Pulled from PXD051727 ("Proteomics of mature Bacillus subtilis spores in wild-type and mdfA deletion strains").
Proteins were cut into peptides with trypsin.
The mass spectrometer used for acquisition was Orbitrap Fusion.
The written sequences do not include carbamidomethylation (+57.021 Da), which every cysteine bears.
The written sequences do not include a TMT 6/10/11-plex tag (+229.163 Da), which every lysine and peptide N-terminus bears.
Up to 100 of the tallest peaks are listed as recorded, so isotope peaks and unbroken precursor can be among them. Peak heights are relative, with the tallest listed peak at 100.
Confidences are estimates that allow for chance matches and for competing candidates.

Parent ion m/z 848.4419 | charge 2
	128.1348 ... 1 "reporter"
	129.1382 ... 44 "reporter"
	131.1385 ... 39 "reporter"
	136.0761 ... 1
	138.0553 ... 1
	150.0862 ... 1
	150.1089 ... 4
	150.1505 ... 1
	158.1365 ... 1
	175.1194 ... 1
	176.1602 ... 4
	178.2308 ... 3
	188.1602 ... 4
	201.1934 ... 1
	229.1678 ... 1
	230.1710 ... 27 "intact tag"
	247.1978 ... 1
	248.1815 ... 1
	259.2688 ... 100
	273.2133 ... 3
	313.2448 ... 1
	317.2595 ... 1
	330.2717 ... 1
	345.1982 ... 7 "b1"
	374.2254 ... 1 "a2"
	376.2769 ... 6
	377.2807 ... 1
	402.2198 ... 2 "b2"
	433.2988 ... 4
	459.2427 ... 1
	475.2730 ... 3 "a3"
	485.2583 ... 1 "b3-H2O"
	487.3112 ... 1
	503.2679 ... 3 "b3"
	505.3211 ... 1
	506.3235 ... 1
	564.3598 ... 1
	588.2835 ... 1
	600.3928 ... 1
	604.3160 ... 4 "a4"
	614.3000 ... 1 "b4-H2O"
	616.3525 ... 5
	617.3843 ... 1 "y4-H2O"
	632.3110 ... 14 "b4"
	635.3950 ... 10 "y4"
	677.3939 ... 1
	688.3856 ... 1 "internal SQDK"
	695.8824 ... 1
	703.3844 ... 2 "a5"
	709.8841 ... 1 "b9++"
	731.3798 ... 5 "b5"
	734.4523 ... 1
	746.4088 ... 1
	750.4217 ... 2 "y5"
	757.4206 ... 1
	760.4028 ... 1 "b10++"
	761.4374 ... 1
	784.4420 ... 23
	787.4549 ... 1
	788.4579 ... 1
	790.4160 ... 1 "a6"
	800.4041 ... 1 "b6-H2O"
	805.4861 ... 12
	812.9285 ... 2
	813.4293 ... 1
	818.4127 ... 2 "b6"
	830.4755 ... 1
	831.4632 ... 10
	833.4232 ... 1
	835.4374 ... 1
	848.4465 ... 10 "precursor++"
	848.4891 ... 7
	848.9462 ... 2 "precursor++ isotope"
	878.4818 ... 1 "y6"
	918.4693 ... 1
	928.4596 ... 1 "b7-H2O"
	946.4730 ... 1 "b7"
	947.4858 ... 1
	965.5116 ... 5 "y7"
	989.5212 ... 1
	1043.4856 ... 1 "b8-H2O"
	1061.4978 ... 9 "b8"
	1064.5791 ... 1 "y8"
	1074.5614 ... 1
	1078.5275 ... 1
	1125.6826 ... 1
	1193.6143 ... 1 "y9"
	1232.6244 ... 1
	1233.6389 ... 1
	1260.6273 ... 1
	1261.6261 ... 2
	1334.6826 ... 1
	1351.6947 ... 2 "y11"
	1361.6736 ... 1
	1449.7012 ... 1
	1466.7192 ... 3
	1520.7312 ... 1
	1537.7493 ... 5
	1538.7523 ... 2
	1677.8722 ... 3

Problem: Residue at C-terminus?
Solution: A, alanine.

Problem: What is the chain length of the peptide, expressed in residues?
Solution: Its length is 12 residues.

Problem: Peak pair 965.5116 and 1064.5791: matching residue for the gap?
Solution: The spacing of 99.0675 matches valine (V), whose residue mass is 99.0684.

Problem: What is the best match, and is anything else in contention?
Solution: DGTEVSQDKTSA
Confidence: 99%

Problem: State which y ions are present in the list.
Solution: y4, y5, y6, y7, y8, y9 and y11.